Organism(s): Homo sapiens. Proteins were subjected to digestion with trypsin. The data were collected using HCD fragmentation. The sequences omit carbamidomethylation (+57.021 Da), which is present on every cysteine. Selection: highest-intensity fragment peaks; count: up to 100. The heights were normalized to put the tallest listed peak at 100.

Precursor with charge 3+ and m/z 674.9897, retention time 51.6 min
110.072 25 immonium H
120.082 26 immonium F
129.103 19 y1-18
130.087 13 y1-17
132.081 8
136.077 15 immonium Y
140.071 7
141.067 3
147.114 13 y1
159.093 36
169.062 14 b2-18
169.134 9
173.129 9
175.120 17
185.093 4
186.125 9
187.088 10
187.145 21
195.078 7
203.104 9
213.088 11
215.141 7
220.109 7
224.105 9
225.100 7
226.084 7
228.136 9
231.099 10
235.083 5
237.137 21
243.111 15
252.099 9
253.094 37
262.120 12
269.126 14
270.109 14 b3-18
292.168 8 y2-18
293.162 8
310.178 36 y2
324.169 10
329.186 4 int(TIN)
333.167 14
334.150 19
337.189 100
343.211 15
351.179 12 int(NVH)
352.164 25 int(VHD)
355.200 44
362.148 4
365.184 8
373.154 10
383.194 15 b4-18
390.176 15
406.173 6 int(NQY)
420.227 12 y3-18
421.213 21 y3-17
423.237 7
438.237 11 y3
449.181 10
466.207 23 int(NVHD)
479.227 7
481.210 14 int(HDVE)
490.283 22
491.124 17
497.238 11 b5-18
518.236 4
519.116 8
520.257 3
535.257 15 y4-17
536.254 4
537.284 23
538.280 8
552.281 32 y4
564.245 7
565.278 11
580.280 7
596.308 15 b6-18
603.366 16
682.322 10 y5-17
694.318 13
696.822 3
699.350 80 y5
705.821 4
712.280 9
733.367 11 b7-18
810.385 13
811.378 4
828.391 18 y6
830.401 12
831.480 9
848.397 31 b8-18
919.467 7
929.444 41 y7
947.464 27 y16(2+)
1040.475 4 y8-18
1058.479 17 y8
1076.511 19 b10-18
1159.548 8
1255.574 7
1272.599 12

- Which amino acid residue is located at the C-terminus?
  Lysine (K).

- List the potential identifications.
  1. EGTINVHDVETQ[+0.9840]FNQYK, probability 0.99

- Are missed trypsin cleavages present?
  None.

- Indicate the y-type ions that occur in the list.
  y1, y2, y3, y4, y5, y6, y7, y8 and y16.

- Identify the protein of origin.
  Mucin-1 (MUC1, P15941), residues 1109 to 1125.

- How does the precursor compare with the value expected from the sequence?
  Theoretical m/z 674.9850; mass error +7.0 ppm.